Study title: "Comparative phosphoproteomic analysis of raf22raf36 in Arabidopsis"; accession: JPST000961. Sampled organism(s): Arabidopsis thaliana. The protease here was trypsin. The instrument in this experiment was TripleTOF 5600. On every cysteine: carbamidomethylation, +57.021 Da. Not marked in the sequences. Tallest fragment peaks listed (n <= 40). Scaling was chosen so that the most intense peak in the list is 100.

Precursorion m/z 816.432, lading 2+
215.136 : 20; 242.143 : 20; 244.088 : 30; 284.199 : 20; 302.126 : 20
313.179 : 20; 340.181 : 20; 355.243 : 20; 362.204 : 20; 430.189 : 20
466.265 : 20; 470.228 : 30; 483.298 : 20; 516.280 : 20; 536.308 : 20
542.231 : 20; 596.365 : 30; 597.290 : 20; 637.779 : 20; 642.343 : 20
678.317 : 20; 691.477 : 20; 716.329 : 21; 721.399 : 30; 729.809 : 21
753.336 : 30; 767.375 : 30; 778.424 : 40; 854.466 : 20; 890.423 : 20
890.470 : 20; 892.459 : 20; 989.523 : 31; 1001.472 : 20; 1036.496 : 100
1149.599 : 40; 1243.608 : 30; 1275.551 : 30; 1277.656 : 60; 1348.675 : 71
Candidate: AVIAQLEEGNAFLEK [almost certain]
Mods: none; Elemental formula: C73H118N18O24; Calculated mass: 1630.8566 Da; Share of listed intensity explained: 46%; Bond coverage: 8 of 14; Observed mass: 1630.849 Da; Residues whose order the peaks leave open: A1-I3, N10-A11, L13-K15
Matched peaks:
y9: 1036.50
y12: 1348.68
y11: 1277.66
y7: 778.42
y10: 1149.60
y6: 721.40
b12: 1243.61
b3: 284.20
b4: 355.24
b5-NH3: 466.27
b5: 483.30
y4: 536.31
b8: 854.47
y8-NH3: 890.42